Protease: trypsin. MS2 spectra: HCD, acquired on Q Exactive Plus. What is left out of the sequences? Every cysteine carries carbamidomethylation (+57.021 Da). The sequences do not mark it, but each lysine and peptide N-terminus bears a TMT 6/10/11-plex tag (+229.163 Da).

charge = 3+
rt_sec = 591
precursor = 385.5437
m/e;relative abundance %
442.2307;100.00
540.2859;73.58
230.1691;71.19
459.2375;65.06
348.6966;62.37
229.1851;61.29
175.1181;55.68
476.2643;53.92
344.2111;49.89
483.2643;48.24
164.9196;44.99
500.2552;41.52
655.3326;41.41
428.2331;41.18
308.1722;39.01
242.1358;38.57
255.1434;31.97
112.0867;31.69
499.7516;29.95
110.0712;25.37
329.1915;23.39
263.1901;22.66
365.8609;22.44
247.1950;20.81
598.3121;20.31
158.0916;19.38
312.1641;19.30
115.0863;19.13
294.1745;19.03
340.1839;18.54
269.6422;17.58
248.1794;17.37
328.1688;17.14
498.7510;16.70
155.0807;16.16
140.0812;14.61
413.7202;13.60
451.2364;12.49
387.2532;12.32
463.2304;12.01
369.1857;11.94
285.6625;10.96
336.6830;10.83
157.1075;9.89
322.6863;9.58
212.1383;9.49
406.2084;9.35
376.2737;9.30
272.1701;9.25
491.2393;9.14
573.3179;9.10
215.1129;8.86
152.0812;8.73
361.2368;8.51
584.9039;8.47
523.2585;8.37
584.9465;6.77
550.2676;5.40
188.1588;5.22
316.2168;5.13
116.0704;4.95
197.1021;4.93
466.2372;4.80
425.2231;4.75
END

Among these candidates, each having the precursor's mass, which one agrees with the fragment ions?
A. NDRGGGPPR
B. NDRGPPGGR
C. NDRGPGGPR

C (NDRGPGGPR). Ion matches (b and y): 12 for A, 10 for B and 14 for C.

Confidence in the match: secure
Explained peaks: 175.1181: y1; 272.1701: y2; 329.1915: y3; 483.2643: y5; 242.1358: y5^2; 540.2859: y6; 348.6966: y7^2; 406.2084: y8^2; 344.2111: b1; 459.2375: b2; 308.1722: b3^2; 336.6830: b4^2; 413.7202: b6^2; 442.2307: b7^2; 157.1075: y1-18; 158.0916: y1-17; 255.1434: y2-17; 312.1641: y3-17; 369.1857: y4-17; 466.2372: y5-17; 523.2585: y6-17; 340.1839: y7-17^2; 598.3121: b3-17; 655.3326: b4-17; 328.1688: b4-17^2; 316.2168: a1; 155.0807: internal GP; 112.0867: R-17 immonium; 230.1691: cleaved tag